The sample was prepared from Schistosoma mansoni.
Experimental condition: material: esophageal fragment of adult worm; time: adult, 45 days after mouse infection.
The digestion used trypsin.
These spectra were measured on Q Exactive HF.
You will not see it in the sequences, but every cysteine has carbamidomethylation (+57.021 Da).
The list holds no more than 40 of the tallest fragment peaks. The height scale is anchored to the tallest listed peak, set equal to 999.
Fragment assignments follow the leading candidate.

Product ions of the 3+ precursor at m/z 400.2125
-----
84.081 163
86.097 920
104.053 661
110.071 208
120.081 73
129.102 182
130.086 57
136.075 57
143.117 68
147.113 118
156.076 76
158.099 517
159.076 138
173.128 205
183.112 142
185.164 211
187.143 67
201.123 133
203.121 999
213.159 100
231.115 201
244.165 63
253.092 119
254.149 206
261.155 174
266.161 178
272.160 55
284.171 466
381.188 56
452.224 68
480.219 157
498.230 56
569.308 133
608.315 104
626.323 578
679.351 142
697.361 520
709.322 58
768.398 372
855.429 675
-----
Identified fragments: 147.113 y1 | 284.171 y2 | 569.308 y5 | 626.323 y6 | 697.361 y7 | 768.398 y8 | 855.429 y9 | 231.115 b2 | 129.102 y1-H2O | 130.086 y1-NH3 | 266.161 y2-H2O | 381.188 y3-H2O | 608.315 y6-H2O | 679.351 y7-H2O | 203.121 a2 | 159.076 SA internal | 173.128 LS-CO internal | 183.112 LS-H2O internal | 185.164 VL-CO internal | 201.123 LS internal | 213.159 VL internal | 253.092 DH internal | 254.149 LSA-H2O internal | 272.160 LSA internal | 84.081 immonium K-NH3 | 86.097 immonium L/I | 104.053 immonium M | 110.071 immonium H
Proposed peptide: MVLSAAGGIDHK
Chance of being right: 99%
Could also be: none in contention
Modified residues: none | Calculated monoisotopic mass: 1197.6176 Da | Mass error: -1.6 ppm | Explained intensity: 85% | Bond coverage: 8 of 11 | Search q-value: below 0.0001 | Source protein: Mitochondrial-processing peptidase subunit beta (A0A3Q0KC72) | Position in protein: 222-233 | Species: Schistosoma mansoni